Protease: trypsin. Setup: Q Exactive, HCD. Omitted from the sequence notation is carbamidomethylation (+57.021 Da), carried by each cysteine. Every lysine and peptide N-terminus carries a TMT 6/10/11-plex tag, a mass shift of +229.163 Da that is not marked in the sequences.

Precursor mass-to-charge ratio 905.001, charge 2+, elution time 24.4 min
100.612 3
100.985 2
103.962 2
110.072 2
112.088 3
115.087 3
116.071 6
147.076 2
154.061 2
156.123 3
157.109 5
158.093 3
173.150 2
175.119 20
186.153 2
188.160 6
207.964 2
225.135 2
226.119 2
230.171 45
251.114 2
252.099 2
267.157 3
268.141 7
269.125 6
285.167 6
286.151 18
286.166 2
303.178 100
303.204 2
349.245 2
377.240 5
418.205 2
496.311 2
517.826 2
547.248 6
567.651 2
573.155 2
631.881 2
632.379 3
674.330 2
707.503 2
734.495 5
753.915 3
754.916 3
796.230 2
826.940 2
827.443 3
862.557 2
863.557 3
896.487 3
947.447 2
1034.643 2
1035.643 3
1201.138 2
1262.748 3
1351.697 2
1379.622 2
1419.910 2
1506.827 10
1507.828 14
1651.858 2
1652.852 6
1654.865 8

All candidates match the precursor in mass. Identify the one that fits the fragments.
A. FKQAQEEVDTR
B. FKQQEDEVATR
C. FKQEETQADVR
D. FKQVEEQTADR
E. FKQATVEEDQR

E (FKQATVEEDQR). Matched b and y ions stand at 5 for A, 5 for B, 5 for C, 5 for D and 14 for E.

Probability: 0.99
Identified fragments:
112.088,imm(R-17)
157.109,y1-18
158.093,y1-17
175.119,y1
230.171,whole tag
285.167,y2-18
286.151,y2-17
303.178,y2
349.245,a1
377.240,b1
418.205,y3
517.826,b5^2+
547.248,y4
631.881,b7^2+
632.379,b7^2+ M+1
734.495,b2
753.915,b9^2+
862.557,b3
896.487,precursor-17^2+
947.447,y8
1034.643,b5
1262.748,b7
1506.827,b9
1507.828,b9 M+1